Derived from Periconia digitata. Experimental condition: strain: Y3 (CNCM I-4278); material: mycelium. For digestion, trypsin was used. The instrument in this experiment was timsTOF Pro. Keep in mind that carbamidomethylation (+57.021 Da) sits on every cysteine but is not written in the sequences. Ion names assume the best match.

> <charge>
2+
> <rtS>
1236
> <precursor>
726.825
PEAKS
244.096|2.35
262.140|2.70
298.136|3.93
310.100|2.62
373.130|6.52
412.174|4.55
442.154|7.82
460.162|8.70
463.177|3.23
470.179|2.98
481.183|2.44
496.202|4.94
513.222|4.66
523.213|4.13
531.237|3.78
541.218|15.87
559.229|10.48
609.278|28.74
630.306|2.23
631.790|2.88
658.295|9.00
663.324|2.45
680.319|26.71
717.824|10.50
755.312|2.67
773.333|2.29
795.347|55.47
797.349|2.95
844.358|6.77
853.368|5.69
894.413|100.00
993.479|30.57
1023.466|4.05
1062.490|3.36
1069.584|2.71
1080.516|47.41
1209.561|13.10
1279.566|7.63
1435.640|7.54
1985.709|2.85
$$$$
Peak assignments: 262.140: y2; 609.278: y5; 680.319: y6; 795.347: y7; 894.413: y8; 993.479: y9; 1080.516: y10; 1209.561: y11; 244.096: b3; 373.130: b4; 460.162: b5; 559.229: b6; 658.295: b7; 773.333: b8; 844.358: b9; 1062.490: y10-H2O; 631.790: y12-H2O²⁺; 442.154: b5-H2O; 541.218: b6-H2O; 755.312: b8-H2O; 531.237: a6; 630.306: a7; 717.824: prec-H2O²⁺; 463.177: internal PSYD
Best candidate: DGAESVVDAPSYDK
Confidence: almost certain, 99%
Other possibilities: none
PTMs: none
Chemical formula: C61H93N15O26
Calculated mass: 1451.6416 Da
Backbone bonds with an ion: 8 of 13
Protein match: Cation/H+ exchanger transmembrane domain-containing protein (PDIGIT_LOCUS10879, A0A9W4ULA0)
Location: 459-472
Protein's organism: Periconia digitata